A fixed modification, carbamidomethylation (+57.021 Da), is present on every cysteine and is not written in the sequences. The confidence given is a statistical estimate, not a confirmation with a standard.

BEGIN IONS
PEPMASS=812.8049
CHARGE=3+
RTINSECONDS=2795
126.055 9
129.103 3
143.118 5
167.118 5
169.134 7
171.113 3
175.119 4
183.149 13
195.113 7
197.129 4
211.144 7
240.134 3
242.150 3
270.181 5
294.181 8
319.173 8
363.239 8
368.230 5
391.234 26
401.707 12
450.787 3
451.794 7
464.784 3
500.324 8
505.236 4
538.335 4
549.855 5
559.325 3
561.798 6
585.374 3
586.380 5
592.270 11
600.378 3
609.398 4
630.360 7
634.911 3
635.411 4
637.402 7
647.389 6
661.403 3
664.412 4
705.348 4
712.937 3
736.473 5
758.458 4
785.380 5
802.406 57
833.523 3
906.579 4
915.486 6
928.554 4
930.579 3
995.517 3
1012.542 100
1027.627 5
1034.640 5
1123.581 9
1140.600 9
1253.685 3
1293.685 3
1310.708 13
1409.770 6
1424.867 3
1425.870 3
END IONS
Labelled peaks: internal-GL-CO at 143.12 | a2+ at 167.12 | internal-PV-CO at 169.13 | internal-GL at 171.11 | y1+ at 175.12 | internal-PL-CO at 183.15 | b2+ at 195.11 | internal-PV at 197.13 | internal-PL at 211.14 | internal-PAA at 240.13 | internal-LQ at 242.15 | internal-GLV at 270.18 | internal-PPV at 294.18 | y3+ at 319.17 | a4+ at 363.24 | internal-PAAK at 368.23 | b4+ at 391.23 | y8++ at 401.71 | b10++ at 464.78 | y5+ at 505.24 | internal-PAAKGL at 538.34 | b6+ at 559.33 | y11-H2O++ at 561.80 | y6+ at 592.27 | b7+ at 630.36 | y7+ at 705.35 | b15++ at 712.94 | b8+ at 758.46 | y8-NH3+ at 785.38 | y8+ at 802.41 | y9+ at 915.49 | b10+ at 928.55 | y10-NH3+ at 995.52 | y10+ at 1012.54 | b11+ at 1027.63 | y11-NH3+ at 1123.58 | y11+ at 1140.60 | y12+ at 1253.69 | y13-NH3+ at 1293.69 | y13+ at 1310.71 | y14+ at 1409.77 | b15+ at 1424.87 | b15+ M+1 at 1425.87
Match: PPPVPAAKGLVVGLQPLPLSGEGSR (confidence 0.99)
Chemical formula: C111H186N30O31; Calculated mass: 2435.3900 Da; Mass error: +1.2 ppm; Share of listed intensity explained: 81%; Bonds covered: 18 of 24; Observed mass: 2435.393 Da; Residues the ladder does not order: P3-V4, P5-A6, G9-L10, G21-E22, G23-S24

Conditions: Sample details: run type: standard. Spectra were acquired by HCD fragmentation. No biological sample was used; the peptides were synthesised.